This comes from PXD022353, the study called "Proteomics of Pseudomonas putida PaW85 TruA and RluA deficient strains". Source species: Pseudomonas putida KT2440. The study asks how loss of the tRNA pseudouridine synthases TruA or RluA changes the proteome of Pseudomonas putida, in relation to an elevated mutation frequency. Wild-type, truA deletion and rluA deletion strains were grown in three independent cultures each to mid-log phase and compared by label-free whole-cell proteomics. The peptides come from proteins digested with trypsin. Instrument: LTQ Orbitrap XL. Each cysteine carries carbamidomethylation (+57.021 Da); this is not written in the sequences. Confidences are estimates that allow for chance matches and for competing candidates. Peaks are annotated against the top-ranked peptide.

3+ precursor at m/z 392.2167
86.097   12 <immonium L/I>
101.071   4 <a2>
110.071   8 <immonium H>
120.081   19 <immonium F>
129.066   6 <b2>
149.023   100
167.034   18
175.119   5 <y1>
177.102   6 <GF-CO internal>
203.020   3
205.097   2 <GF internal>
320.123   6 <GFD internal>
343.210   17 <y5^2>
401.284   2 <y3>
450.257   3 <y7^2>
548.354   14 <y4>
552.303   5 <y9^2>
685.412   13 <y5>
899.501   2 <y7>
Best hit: AGFDVHFLLR - 99%
Modifications: none | Chemical formula: C56H83N15O13 | Calculated monoisotopic mass: 1173.6295 Da | From protein: 2-dehydropantoate 2-reductase (PP_2325, Q88KG5) | Location: 27-36 | Species: Pseudomonas putida | Stretches of unproven order: D4-V5